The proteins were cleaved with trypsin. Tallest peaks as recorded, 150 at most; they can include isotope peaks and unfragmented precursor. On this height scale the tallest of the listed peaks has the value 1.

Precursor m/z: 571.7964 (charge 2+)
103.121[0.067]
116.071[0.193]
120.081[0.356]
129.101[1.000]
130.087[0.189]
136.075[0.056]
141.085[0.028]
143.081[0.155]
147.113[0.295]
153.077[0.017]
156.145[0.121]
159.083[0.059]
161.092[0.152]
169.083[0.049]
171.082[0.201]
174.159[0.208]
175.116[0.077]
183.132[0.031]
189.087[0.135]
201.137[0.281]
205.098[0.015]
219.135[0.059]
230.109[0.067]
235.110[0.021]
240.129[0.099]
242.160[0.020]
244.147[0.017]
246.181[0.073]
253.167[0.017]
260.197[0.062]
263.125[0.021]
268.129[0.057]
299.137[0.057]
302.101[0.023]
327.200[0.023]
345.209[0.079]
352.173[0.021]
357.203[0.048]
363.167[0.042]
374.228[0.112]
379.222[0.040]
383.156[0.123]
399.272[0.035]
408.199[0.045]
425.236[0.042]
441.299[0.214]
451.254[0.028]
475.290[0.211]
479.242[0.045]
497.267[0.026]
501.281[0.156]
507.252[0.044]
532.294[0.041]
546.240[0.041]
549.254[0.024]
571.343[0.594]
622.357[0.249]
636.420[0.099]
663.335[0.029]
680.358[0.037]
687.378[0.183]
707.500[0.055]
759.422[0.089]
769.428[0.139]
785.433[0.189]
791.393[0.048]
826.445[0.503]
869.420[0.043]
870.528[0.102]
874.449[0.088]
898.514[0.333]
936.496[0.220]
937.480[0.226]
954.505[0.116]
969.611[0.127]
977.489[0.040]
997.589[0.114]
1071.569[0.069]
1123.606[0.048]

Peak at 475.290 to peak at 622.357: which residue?
The residue mass of phenylalanine (F) is 147.068, which matches the gap of 147.067.

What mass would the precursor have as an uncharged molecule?
Neutral mass = 2 × (m/z − 1.00728) = 1141.578 Da.

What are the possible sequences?
STQGFFTNLK (secure, 99%)

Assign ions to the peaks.
129.10 y1-18, 826.45 y7, 120.08 immonium F, 147.11 y1, 622.36 y5, 937.48 y8-17, 936.50 y8-18, 475.29 y4, 130.09 y1-17, 161.09 a2, 769.43 y6, 189.09 b2, 954.51 y8, 260.20 y2, 299.14 b3-18, 363.17 internal FTN

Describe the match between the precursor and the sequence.
The error is +1.3 ppm relative to the theoretical m/z of 571.7957.

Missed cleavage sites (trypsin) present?
No site was missed.

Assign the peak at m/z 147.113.
m/z 147.113 is due to y1, that is, the last residue (K), charge 1+.